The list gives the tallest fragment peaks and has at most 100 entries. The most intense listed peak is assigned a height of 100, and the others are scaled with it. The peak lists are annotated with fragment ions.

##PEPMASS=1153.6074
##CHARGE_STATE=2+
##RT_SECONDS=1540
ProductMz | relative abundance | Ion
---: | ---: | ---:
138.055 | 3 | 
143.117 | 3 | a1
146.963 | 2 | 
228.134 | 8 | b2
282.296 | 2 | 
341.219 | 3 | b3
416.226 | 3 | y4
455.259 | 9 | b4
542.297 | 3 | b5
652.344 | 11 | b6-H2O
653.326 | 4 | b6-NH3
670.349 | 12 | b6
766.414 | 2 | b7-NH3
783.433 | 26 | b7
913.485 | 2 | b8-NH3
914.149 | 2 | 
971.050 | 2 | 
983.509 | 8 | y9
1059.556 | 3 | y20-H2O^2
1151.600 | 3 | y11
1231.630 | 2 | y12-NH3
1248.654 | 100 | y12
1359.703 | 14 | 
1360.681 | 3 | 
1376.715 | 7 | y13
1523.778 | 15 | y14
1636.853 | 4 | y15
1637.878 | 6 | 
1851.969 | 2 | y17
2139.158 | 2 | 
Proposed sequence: [Carbamidomethyl]-LGLNSQLFQPPAPEVELGPSR (0.70)
Precursor neutral mass: 2305.200 Da

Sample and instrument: The specimen is from Mus musculus. Sample details: strain: HEK293T (expression host); material: purified recombinant ADAMTSL2-Myc-6xHis protein. The protein sample was treated with trypsin for digestion. MS2 spectra: HCD, acquired on Q Exactive.